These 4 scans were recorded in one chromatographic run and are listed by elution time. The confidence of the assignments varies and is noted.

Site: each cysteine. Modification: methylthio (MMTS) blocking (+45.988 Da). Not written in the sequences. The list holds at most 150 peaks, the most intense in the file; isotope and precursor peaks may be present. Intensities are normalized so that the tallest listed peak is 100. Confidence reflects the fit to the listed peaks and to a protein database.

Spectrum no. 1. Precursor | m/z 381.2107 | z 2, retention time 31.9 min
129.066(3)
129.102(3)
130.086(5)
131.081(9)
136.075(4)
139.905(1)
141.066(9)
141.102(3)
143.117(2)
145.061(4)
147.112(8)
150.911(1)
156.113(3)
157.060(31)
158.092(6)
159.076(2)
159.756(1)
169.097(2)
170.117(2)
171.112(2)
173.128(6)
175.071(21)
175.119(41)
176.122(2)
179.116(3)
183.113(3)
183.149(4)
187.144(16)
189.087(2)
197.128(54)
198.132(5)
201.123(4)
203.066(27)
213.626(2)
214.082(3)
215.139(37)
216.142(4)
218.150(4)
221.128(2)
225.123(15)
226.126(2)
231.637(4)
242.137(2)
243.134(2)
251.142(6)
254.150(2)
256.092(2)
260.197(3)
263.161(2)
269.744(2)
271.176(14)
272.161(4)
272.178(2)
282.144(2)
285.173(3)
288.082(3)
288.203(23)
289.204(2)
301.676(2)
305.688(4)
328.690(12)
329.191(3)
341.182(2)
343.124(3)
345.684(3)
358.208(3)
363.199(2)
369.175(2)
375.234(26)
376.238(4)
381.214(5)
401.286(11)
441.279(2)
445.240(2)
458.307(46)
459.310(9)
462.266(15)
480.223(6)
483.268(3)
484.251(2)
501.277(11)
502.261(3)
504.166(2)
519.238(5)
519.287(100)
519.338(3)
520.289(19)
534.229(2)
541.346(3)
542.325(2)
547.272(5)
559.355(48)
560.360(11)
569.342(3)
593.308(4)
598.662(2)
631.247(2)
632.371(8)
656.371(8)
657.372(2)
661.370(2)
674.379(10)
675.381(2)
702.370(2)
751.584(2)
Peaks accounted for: y1 +R = 175.119, y2 +I = 288.203, y3 +I = 401.286, y4 +G = 458.307, y5 +T = 559.355, y6 +D = 674.379, b2 +SD = 203.066, y1-NH3 = 158.092, y2-NH3 = 271.176, y4-NH3 = 441.279, y5-H2O = 541.346, y5-NH3 = 542.325, y6-H2O = 656.371, y6-H2O²⁺ = 328.690, b4-H2O = 343.124, a2 = 175.071, internal TGI-H2O = 254.150, internal TGI = 272.161, y1 isotope = 176.122, y2-NH3 isotope = 272.178, y2 isotope = 289.204, y6-H2O²⁺ isotope = 329.191, y4 isotope = 459.310, y5 isotope = 560.360, y6-H2O isotope = 657.372, y6 isotope = 675.381
Suggested sequence: SDTGIIR (confidence 95%)

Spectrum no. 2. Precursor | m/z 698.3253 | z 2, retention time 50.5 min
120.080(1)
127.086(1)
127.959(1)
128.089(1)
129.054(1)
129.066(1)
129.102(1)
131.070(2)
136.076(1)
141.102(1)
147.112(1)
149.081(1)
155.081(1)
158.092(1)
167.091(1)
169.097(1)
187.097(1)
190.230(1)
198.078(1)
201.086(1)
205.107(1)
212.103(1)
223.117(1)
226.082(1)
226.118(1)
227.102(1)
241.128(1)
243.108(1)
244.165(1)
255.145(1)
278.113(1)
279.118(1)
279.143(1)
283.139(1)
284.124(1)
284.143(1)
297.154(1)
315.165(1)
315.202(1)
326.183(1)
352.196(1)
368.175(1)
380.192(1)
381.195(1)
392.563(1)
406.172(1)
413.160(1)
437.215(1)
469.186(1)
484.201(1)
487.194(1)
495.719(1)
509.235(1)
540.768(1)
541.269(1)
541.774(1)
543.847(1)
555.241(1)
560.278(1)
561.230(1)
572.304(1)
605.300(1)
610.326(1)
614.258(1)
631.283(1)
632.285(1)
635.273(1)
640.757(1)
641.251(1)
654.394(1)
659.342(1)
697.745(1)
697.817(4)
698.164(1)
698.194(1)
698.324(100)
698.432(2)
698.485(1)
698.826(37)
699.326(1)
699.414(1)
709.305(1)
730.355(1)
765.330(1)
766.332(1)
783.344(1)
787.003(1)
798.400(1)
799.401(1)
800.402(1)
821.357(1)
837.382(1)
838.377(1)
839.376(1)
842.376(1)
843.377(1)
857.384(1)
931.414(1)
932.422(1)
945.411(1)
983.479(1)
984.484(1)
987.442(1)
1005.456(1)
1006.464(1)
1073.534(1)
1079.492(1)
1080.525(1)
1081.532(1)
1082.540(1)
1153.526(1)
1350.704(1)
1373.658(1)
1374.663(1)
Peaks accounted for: no assignments
Suggested sequence: unknown

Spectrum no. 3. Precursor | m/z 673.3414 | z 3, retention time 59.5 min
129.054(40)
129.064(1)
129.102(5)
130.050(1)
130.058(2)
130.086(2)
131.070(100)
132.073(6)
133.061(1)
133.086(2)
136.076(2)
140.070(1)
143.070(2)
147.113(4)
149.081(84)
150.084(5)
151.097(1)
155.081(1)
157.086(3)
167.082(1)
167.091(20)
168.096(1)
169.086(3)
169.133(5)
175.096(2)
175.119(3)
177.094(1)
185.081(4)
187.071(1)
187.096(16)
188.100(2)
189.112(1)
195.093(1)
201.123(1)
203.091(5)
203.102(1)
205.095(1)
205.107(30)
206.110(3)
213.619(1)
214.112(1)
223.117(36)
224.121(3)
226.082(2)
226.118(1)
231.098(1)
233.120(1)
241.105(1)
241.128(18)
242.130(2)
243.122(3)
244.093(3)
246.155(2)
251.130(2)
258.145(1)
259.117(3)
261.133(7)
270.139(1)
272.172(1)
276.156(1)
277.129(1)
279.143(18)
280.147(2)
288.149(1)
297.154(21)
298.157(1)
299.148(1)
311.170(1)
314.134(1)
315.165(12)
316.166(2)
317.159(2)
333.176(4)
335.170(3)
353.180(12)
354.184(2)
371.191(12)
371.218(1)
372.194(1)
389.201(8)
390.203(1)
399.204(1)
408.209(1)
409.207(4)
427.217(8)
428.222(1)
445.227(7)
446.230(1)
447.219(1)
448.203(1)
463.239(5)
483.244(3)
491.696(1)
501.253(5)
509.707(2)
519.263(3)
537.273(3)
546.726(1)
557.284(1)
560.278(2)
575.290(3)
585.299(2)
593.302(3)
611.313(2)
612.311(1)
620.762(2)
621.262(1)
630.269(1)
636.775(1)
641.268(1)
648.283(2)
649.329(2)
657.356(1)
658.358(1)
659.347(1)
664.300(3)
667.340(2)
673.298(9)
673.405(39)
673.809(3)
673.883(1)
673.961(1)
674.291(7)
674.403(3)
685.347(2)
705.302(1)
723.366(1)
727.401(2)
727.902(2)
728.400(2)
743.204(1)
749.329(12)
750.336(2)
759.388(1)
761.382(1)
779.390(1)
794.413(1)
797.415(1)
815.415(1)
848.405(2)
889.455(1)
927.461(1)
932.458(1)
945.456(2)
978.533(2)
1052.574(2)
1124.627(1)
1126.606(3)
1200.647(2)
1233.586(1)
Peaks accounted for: no assignments
Suggested sequence: not identified

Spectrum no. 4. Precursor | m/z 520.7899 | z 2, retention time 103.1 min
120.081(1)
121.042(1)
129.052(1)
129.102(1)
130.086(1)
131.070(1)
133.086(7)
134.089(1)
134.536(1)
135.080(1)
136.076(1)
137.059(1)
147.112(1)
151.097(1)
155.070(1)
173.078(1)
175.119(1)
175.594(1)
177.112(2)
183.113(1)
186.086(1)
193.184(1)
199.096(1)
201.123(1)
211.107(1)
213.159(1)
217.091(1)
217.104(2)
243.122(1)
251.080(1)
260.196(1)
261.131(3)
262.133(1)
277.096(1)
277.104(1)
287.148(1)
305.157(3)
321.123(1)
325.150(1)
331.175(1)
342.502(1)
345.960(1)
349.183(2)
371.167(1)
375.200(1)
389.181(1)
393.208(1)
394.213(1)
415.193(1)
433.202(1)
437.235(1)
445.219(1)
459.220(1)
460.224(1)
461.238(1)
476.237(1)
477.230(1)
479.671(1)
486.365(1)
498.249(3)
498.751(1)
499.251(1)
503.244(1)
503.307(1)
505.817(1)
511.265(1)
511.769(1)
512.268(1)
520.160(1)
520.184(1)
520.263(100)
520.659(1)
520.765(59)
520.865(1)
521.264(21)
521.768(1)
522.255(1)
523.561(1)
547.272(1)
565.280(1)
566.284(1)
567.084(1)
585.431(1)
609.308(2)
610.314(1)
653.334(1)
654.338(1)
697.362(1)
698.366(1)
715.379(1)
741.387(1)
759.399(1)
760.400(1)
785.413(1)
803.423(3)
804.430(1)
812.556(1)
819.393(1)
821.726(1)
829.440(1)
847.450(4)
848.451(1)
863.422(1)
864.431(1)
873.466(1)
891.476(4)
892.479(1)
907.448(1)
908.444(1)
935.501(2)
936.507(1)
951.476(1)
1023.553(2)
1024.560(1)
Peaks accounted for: no assignments
Suggested sequence: no confident match

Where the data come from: Sample: Marchantia polymorpha. The proteins had been digested by trypsin. Precursors were fragmented using HCD; instrument: Orbitrap Exploris 480.